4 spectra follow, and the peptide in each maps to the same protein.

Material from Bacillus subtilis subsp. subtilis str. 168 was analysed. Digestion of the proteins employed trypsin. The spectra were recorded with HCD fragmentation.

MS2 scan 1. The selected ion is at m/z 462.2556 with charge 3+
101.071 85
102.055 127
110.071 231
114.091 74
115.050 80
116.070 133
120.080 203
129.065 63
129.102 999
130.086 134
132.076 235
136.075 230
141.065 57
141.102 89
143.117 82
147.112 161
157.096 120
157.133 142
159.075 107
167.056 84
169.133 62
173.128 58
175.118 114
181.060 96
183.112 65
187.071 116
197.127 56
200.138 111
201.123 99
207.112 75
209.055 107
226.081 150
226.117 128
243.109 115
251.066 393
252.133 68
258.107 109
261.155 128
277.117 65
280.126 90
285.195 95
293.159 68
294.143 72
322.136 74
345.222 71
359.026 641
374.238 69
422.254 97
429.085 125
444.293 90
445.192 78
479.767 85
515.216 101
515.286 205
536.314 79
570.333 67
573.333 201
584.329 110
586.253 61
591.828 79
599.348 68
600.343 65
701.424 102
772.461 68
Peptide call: NQLADAAKAQLNK
ID confidence: 99%
Close rivals: none in contention
Peak labels:
147.112  y1+
261.155  y2+
374.238  y3+
573.333  y5+
701.424  y6+
772.461  y7+
422.254  y8++
479.767  y9++
515.286  y10++
243.109  b2+
129.102  y1-H2O+
130.086  y1-NH3+
226.081  b2-NH3+
101.071  Imm-Q

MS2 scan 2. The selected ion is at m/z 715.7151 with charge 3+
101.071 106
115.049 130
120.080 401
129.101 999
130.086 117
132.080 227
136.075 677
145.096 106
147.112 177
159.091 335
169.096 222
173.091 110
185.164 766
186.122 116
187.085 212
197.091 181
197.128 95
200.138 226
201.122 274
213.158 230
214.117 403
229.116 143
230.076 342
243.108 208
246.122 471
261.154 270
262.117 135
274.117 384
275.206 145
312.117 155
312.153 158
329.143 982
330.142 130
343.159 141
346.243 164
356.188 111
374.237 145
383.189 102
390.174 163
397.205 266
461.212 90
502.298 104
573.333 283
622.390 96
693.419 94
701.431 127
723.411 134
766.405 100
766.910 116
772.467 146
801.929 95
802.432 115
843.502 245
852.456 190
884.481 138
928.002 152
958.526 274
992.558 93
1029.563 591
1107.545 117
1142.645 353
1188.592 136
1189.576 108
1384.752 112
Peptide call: VNDLTAFNQLADAAKAQLNK
ID confidence: 99%
Close rivals: none in contention
Peak labels:
147.112  y1+
261.154  y2+
374.237  y3+
502.298  y4+
573.333  y5+
701.431  y6+
772.467  y7+
843.502  y8+
958.526  y9+
1029.563  y10+
1142.645  y11+
1384.752  y13+
766.405  y14++
801.929  y15++
852.456  y16++
214.117  b2+
329.143  b3+
129.101  y1-H2O+
130.086  y1-NH3+
197.091  b2-NH3+
312.117  b3-NH3+
186.122  a2+
343.159  int NDL
356.188  int NQL
390.174  int FNQ
461.212  int AFNQ
101.071  Imm-Q
120.080  Imm-F
766.910  y14++ isotope
802.432  y15++ isotope

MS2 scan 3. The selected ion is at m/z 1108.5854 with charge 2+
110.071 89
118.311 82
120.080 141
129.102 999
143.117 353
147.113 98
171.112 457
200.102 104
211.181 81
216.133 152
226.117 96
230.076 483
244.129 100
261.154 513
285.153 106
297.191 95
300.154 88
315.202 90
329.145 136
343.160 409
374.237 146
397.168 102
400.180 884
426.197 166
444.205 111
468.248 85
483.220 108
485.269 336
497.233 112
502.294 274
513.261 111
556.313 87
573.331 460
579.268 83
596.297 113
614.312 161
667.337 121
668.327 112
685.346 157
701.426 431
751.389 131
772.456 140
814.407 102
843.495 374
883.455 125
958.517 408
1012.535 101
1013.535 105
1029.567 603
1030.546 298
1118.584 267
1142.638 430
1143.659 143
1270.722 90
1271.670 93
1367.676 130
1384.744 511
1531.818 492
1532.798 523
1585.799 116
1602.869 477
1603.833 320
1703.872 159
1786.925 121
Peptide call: AVNDLTAFNQLADAAKAQLNK
ID confidence: 99%
Close rivals: none in contention
Peak labels:
147.113  y1+
261.154  y2+
374.237  y3+
502.294  y4+
573.331  y5+
701.426  y6+
772.456  y7+
843.495  y8+
958.517  y9+
1029.567  y10+
1142.638  y11+
1270.722  y12+
1384.744  y13+
1531.818  y14+
1602.869  y15+
1703.872  y16+
171.112  b2+
285.153  b3+
400.180  b4+
513.261  b5+
614.312  b6+
685.346  b7+
129.102  y1-H2O+
244.129  y2-NH3+
485.269  y4-NH3+
556.313  y5-NH3+
1012.535  y10-NH3+
1585.799  y15-NH3+
596.297  b6-H2O+
667.337  b7-H2O+
668.327  b7-NH3+
814.407  b8-H2O+
143.117  a2+
200.102  int AQ
230.076  int ND
300.154  int LAD
329.145  int VND
343.160  int NDL
444.205  int NDLT
120.080  Imm-F
1013.535  y10-NH3+ isotope

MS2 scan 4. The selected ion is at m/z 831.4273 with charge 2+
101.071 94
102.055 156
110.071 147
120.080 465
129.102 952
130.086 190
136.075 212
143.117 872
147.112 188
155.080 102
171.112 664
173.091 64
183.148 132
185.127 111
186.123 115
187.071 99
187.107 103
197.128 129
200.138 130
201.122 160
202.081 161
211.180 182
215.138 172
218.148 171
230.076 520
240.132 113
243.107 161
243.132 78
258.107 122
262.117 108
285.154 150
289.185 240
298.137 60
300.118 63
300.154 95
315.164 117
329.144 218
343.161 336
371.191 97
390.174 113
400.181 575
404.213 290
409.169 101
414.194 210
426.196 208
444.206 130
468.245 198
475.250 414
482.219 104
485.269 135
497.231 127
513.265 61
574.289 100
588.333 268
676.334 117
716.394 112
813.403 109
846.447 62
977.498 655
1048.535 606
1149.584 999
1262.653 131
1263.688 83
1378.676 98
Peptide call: AVNDLTAFNQLADAAK
ID confidence: 99%
Close rivals: none in contention
Peak labels:
147.112  y1+
218.148  y2+
289.185  y3+
404.213  y4+
475.250  y5+
588.333  y6+
716.394  y7+
977.498  y9+
1048.535  y10+
1149.584  y11+
171.112  b2+
285.154  b3+
400.181  b4+
513.265  b5+
129.102  y1-H2O+
130.086  y1-NH3+
200.138  y2-H2O+
201.122  y2-NH3+
813.403  y8-NH3+
143.117  a2+
485.269  a5+
155.080  int TA-H2O
173.091  int TA
185.127  int LA
187.071  int AD
197.128  int LT-H2O
202.081  int ND-CO
215.138  int LT
230.076  int ND
243.107  int NQ
258.107  int ADA
262.117  int FN
300.154  int LAD
329.144  int VND
343.161  int NDL
371.191  int LADA
390.174  int FNQ
444.206  int NDLT
101.071  Imm-Q
120.080  Imm-F

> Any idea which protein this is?
Large ribosomal subunit protein bL20 (rplT, P55873).

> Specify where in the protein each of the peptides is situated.
AVNDLTAFNQLADAAK (99-114), AVNDLTAFNQLADAAKAQLNK (99-119), VNDLTAFNQLADAAKAQLNK (100-119), NQLADAAKAQLNK (107-119).

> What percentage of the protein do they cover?
Sequence coverage is 18% (21 of 119 residues).